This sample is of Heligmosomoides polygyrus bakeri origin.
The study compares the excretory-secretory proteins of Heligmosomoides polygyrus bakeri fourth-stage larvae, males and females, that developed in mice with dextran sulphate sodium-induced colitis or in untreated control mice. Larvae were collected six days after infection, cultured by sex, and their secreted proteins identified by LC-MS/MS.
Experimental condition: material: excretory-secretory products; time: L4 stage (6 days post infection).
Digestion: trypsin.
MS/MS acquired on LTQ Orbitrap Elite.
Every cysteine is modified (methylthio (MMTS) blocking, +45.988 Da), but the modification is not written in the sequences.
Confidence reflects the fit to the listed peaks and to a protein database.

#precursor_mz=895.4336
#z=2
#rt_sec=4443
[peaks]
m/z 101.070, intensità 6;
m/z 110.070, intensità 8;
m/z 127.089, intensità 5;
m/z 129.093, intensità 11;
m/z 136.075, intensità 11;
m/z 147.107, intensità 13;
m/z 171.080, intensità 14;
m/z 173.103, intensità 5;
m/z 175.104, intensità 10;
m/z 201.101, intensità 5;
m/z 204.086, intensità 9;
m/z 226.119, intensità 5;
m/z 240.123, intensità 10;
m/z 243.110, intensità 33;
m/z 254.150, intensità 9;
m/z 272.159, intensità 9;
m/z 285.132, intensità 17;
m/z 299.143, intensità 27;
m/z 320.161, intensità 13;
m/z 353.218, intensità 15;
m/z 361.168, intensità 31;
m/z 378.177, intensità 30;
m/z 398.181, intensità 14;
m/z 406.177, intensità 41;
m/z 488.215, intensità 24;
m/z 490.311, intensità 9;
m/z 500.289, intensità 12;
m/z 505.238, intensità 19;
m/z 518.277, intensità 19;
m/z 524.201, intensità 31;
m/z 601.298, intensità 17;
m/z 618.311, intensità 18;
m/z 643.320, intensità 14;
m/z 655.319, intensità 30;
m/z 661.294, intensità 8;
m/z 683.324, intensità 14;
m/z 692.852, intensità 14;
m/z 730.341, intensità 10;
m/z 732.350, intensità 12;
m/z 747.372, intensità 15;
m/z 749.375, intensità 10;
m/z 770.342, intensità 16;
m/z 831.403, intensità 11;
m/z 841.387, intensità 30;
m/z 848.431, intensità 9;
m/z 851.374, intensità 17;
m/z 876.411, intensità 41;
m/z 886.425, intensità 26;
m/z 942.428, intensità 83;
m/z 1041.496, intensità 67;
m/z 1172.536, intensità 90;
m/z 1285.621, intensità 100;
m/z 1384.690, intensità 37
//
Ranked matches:
- ANGYVLMVTADHGNAEK	98%
Modified residues: none; Theoretical neutral mass: 1788.8465 Da; Error: +3.4 ppm; Intensity explained: 66%; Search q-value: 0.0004; Source protein: phosphoglycerate mutase (2,3-diphosphoglycerate-independent) (HPBE_LOCUS16338, A0A183G4B0); Stretches of unproven order: A1-G3, H12-K17
What each peak is: y12 1285.62, y11 1172.54, y9 942.43, y10 1041.50, b4 406.18, y13 1384.69, b3 243.11, a4 378.18, y8 841.39, y6 655.32, precursor-H2O++ 886.43, b5-NH3 488.22, b5 505.24, b6-NH3 601.30, y7 770.34, y12++ 643.32, y13++ 692.85, int GYV 320.16, b7-NH3 732.35, b8-NH3 831.40, imm Y 136.08, b7 749.38, b8 848.43, int VTA 272.16, int VTA-H2O 254.15, imm H 110.07